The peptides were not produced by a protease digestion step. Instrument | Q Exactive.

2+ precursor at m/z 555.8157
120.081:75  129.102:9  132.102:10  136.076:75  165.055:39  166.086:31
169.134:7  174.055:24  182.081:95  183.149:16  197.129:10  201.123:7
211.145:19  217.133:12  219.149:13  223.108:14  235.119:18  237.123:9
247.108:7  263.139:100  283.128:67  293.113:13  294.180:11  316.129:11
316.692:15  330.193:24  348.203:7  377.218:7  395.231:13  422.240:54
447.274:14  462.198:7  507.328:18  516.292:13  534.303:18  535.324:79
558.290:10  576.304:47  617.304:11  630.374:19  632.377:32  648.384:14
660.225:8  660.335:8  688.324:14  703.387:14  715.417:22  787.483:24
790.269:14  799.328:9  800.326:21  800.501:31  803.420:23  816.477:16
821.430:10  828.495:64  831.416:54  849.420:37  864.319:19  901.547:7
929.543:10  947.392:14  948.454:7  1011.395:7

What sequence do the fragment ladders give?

Precursor: m/z 555.8157; charge: 2+; neutral mass: 1109.617 Da.

y fragments, read from the C-terminus, starting with one water and one proton (19.018):
y1 182.081: +163.063 = Y
y2 283.128: +101.047 = T
y? 576.304: +293.176 = perhaps H + R (order unknown)
y? 803.420: +227.116 = perhaps L/I + N, or Q + V (order unknown)
MH+ exceeds the last y ion by 307.20, corresponding to residues not identified by this step

The b-ion series, read from the N-terminus, with a start of 1.007 (one proton):
b2 211.145: +210.138 = perhaps L/I + P (order unknown)
b4 422.240: +211.095 = perhaps N + P (order unknown)
b5 535.324: +113.084 = L/I
b6 632.377: +97.053 = P
b8 828.495: +196.118 = perhaps P + V (order unknown)
b9 929.543: +101.048 = T
Interval from the last b ion to the full peptide (MH+ less H2O): 163.07 = Y

The complement of y 803.420 lies 97.07 from b 211.145: P
The complement of y 803.420 lies 114.03 from b 422.240: N

These singly charged ions give only part of the sequence: (210.138 Da)PNLP(196.118 Da)TY. L stands for leucine or isoleucine, which have the same mass.

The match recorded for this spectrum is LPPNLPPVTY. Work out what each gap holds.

LP weighs 210.137, for the gap of 210.138.
PV weighs 196.121, for the gap of 196.118.
Peptide mass: 1109.612 Da (calculated).

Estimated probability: 99%
What each peak is:
m/z 136.08: imm(Y)
m/z 182.08: y1
m/z 183.15: a2
m/z 211.15: b2
m/z 283.13: y2
m/z 294.18: int(PPV)
m/z 395.23: int(PPVT)
m/z 422.24: b4
m/z 507.33: a5
m/z 535.32: b5
m/z 558.29: y5-H2O
m/z 576.30: y5
m/z 632.38: b6
m/z 800.50: a8
m/z 803.42: y7
m/z 828.50: b8
m/z 901.55: a9
m/z 929.54: b9